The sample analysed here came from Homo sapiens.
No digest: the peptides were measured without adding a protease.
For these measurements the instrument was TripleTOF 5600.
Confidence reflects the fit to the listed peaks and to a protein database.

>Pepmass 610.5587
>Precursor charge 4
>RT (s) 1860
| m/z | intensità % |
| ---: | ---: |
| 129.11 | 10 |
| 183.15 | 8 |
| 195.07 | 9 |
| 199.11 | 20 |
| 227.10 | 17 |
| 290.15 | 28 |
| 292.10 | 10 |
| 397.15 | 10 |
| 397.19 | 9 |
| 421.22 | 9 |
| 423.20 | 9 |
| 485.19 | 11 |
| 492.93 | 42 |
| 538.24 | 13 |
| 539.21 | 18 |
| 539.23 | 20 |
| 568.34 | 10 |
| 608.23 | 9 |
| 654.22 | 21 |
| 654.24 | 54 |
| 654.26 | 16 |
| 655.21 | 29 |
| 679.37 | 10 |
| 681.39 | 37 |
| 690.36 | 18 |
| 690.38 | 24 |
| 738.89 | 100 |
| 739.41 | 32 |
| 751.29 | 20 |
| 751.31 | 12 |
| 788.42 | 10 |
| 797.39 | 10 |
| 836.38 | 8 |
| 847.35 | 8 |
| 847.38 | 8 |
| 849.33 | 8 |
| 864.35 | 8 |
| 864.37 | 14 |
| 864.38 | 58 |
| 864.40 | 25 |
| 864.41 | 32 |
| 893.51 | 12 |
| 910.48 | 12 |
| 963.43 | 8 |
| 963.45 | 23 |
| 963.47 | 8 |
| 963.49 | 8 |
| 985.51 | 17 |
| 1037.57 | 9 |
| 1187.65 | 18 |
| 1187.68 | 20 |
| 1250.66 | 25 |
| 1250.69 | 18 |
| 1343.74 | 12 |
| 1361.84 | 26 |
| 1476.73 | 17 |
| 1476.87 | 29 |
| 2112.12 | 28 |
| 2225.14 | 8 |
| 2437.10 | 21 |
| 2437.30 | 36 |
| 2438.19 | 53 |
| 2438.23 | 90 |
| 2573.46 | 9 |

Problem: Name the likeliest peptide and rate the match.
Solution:
1. DPNPDDPLVPEIARIYKTDRD (99%)

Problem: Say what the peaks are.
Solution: {"y12^2": 738.89, "b8": 864.38, "b6": 654.24, "y12^3": 492.93, "y2": 290.15, "b9": 963.45, "b7": 751.29, "y10": 1250.69, "y11^2": 690.36, "b5": 539.21, "y12": 1476.73, "y15^2": 893.51, "y7": 910.48, "y6": 797.39, "y13^2": 788.42, "b2-H2O": 195.07, "b8-NH3": 847.35, "a8": 836.38}

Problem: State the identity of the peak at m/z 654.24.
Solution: m/z 654.24 is assigned as b6, that is, the first 6 residues (DPNPDD), charge 1+.